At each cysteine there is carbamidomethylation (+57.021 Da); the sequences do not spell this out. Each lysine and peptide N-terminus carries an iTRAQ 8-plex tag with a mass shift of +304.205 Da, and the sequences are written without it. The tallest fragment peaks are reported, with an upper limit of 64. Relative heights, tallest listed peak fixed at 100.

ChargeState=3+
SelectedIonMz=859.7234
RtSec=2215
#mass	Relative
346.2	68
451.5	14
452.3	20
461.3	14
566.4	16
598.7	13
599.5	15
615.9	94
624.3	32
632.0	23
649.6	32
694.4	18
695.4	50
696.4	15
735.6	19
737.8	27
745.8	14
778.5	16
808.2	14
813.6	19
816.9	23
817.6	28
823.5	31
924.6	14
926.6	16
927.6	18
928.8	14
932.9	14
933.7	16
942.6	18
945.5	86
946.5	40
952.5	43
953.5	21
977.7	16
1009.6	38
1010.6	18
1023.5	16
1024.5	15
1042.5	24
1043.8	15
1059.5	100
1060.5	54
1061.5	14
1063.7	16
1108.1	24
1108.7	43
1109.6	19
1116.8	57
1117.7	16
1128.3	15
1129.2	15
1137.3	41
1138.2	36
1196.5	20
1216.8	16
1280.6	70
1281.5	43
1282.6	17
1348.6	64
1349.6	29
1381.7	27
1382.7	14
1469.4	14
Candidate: FNQEEGVGDTHNSYAYDGNR (0.99)
Modifications: only the fixed ones | Formula: C102[13C]7H157N32[15N]O40 | Monoisotopic mass: 2576.1471 Da | Precursor error: +0.5 ppm | Intensity explained: 64% | Bond coverage: 15 of 19 | Measured neutral mass: 2576.148 Da | Residues the ladder does not order: G8-D9, S13-Y14, G18-R20
Fragment assignments: y3 = 346.2; y4 = 461.3; y5 = 624.3; y6 = 695.4; y8 = 945.5; y9 = 1059.5; y10 = 1196.5; y10 2+ = 598.7; y11 2+ = 649.6; y13 2+ = 735.6; y15 2+ = 813.6; y17 2+ = 942.6; y19 2+ = 1063.7; b1 = 452.3; b2 = 566.4; b3 = 694.4; b4 = 823.5; b5 = 952.5; b6 = 1009.6; b7 = 1108.7; b9 = 1280.6; b10 = 1381.7; b12 2+ = 816.9; b15 2+ = 977.7; b17 2+ = 1116.8; y9-NH3 = 1042.5; b12-H2O 2+ = 808.2; a5 = 924.6; y6 isotope = 696.4; y8 isotope = 946.5; b5 isotope = 953.5; b6 isotope = 1010.6; y9 isotope = 1060.5; b7 isotope = 1109.6; b9 isotope = 1281.5; b10 isotope = 1382.7

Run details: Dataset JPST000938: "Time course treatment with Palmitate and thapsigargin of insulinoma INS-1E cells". Taxon: Rattus rattus. Sample details: material: INS-1E insulinoma cells; strain: INS-1E. The protein sample was treated with trypsin for digestion. Fragmentation was carried out by CID, with LTQ Orbitrap Velos as the instrument. MS2 resolution: low (0.5 m/z tolerance).